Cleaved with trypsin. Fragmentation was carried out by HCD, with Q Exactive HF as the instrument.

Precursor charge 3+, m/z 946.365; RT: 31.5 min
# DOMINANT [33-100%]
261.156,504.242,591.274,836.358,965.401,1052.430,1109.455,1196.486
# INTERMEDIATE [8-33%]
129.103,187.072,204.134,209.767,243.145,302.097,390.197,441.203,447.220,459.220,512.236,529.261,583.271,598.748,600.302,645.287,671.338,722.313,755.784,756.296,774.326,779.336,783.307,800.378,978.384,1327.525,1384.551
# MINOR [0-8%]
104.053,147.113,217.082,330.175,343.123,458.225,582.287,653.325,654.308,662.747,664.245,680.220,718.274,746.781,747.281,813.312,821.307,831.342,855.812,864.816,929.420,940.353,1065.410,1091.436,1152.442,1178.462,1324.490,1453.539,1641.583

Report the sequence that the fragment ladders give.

The precursor's neutral mass is 2836.073 Da, given m/z 946.365 and charge 3+.

From the C-terminus, the y series, with water plus one proton (19.018) as its origin:
y1 147.113: +128.095 = K
y2 204.134: +57.021 = G
y3 261.156: +57.022 = G
y4 390.197: +129.041 = E
y5 447.220: +57.023 = G
y6 504.242: +57.022 = G
y7 591.274: +87.032 = S
y8 722.313: +131.039 = M
y9 779.336: +57.023 = G
y10 836.358: +57.022 = G
y11 965.401: +129.043 = E
y12 1052.430: +87.029 = S
y13 1109.455: +57.025 = G
y14 1196.486: +87.031 = S
y15 1327.525: +131.039 = M
y16 1384.551: +57.026 = G
Final y -> MH+: 1452.53 = a gap, left open

Start at 1.007 (a proton) and follow the b series from the N-terminus:
b? 243.145: +242.138 = a mass that would fit E + L/I, or K + N
b? 330.175: +87.030 = S
b? 459.220: +129.045 = E
b? 645.287: +186.067 = a mass that would fit W, or A + D, or E + G
b? 774.326: +129.039 = E
b? 831.342: +57.016 = G
b? 978.384: +147.042 = M(+15.99)
b? 1065.410: +87.026 = S
b? 1152.442: +87.032 = S
b? 1324.490: +172.048 = a mass that would fit D + G
b? 1453.539: +129.049 = E

From these steps alone: <242.138>SE<186.067>EGM(+15.99)SS<172.048>EGMSGSEGGMSGGEGGK.

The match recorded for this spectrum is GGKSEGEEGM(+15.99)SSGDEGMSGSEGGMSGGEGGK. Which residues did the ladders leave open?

- GGK: calculated 242.138, observed 242.138
- GE: calculated 186.064, observed 186.067
- GD: calculated 172.048, observed 172.048
The whole peptide comes to 2836.071 Da, against 2836.073 measured.

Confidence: confident
Assigned peaks: 147.113 (y1) | 204.134 (y2) | 261.156 (y3) | 390.197 (y4) | 447.220 (y5) | 504.242 (y6) | 591.274 (y7) | 722.313 (y8) | 779.336 (y9) | 836.358 (y10) | 965.401 (y11) | 1052.430 (y12) | 1109.455 (y13) | 1196.486 (y14) | 598.748 (y14 2+) | 1327.525 (y15) | 1384.551 (y16) | 243.145 (b3) | 330.175 (b4) | 459.220 (b5) | 645.287 (b7) | 774.326 (b8) | 831.342 (b9) | 978.384 (b10) | 1065.410 (b11) | 1152.442 (b12) | 1324.490 (b14) | 662.747 (b14 2+) | 1453.539 (b15) | 755.784 (b16 2+) | 821.307 (b17 2+) | 864.816 (b18 2+) | 129.103 (y1-H2O) | 1091.436 (y13-H2O) | 718.274 (b15-H2O 2+) | 746.781 (b16-H2O 2+) | 855.812 (b18-H2O 2+) | 940.353 (precursor-H2O 3+) | 187.072 (internal-EG) | 217.082 (internal-SE) | 302.097 (internal-GDE) | 104.053 (immonium M) | 747.281 (b16-H2O 2+ isotope)